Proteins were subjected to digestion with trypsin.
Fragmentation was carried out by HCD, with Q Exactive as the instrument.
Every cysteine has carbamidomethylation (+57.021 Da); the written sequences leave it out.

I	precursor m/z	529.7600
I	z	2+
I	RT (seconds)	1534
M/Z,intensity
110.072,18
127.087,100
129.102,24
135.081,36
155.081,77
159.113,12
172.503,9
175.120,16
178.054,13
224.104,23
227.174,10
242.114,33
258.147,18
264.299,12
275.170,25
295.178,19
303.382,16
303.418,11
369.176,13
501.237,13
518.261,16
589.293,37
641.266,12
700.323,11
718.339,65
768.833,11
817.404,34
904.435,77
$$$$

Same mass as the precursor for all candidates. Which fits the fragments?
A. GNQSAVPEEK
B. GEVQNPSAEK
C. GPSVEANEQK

It's C: GPSVEANEQK. Matched b and y ions per candidate: 0 for A, 0 for B and 8 for C.

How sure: near certain
Fragment annotation: 275.170 y2 +QK; 518.261 y4 +NE; 589.293 y5 +A; 718.339 y6 +E; 817.404 y7 +V; 904.435 y8 +S; 155.081 b2 +GP; 242.114 b3 +S; 129.102 y1-H2O; 258.147 y2-NH3; 700.323 y6-H2O; 224.104 b3-H2O; 127.087 a2